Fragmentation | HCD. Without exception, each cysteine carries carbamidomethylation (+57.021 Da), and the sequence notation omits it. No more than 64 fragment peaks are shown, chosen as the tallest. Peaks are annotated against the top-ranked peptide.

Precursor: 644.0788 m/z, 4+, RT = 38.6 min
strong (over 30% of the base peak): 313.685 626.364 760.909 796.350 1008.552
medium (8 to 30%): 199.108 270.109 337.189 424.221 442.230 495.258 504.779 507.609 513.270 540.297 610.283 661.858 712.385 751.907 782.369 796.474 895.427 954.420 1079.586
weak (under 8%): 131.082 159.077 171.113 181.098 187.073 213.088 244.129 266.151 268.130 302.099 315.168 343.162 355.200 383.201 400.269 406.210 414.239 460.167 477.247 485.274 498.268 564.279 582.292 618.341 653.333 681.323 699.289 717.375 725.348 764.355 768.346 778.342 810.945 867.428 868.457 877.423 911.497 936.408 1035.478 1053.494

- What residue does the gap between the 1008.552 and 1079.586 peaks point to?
  The spacing comes out at 71.034. That corresponds to alanine (A), residue mass 71.037.

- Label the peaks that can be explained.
  400.27 = y3 | 626.36 = y5 | 313.69 = y5++ | 796.47 = y7 | 911.50 = y8 | 1008.55 = y9 | 504.78 = y9++ | 1079.59 = y10 | 540.30 = y10++ | 618.34 = y12++ | 661.86 = y13++ | 712.39 = y14++ | 760.91 = y15++ | 507.61 = y15+++ | 159.08 = b2 | 424.22 = b5 | 495.26 = b6 | 582.29 = b7 | 653.33 = b8 | 954.42 = b11 | 1053.49 = b12 | 751.91 = y15-H2O++ | 406.21 = b5-H2O | 477.25 = b6-H2O | 564.28 = b7-H2O | 936.41 = b11-H2O | 1035.48 = b12-H2O | 131.08 = a2 | 171.11 = int VA | 181.10 = int PT-H2O | 187.07 = int AD | 199.11 = int PT | 213.09 = int PD | 244.13 = int SGV | 266.15 = int PPA | 270.11 = int PDG | 302.10 = int DAD | 315.17 = int SGVA | 337.19 = int PPAA | 343.16 = int PTSG | 442.23 = int PTSGV | 513.27 = int PTSGVA

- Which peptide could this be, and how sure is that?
  1. ASPPAASADADVPTSGVAPDGIPERPK - almost certain

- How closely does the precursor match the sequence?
  The calculated m/z equals 644.0765; accordingly, the error equals +3.6 ppm.

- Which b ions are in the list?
  b2, b5, b6, b7, b8, b11 and b12.

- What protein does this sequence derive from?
  Protein KRBA1 (KRBA1, A5PL33), residues 974 to 1000.